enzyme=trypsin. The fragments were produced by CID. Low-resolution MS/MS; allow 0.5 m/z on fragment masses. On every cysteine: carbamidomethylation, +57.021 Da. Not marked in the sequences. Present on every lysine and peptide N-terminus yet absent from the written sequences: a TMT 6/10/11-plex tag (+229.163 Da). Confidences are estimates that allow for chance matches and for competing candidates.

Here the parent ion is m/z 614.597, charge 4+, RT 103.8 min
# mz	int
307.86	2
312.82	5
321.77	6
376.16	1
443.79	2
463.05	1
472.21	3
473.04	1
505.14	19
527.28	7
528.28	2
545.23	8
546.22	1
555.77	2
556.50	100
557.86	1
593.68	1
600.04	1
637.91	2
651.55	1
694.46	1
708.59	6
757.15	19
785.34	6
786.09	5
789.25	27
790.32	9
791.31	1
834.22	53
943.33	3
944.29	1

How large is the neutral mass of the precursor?
Subtract 1.00728 from the m/z and multiply the result by 4: 2454.359 Da.

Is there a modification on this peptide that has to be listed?
No modification to report.

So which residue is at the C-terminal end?
Lysine, symbol K.

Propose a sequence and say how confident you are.
DLSPFPGPPAHWLLGHQK (99%)

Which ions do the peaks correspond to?
472.21 → b7 2+
505.14 → y11 3+
527.28 → b3-H2O
528.28 → b3-H2O M+1
545.23 → b3
546.22 → b3 M+1
556.50 → y13 3+
637.91 → y15 3+
708.59 → y10 2+
757.15 → y11 2+
785.34 → y12 2+
789.25 → b5
790.32 → b5 M+1
834.22 → y13 2+
943.33 → b7
944.29 → b7 M+1

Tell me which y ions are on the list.
y10, y11, y12, y13 and y15.

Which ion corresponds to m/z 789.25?
It is b5 at m/z 789.25: the first 5 residues (DLSPF), charge 1+.

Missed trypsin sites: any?
It has none.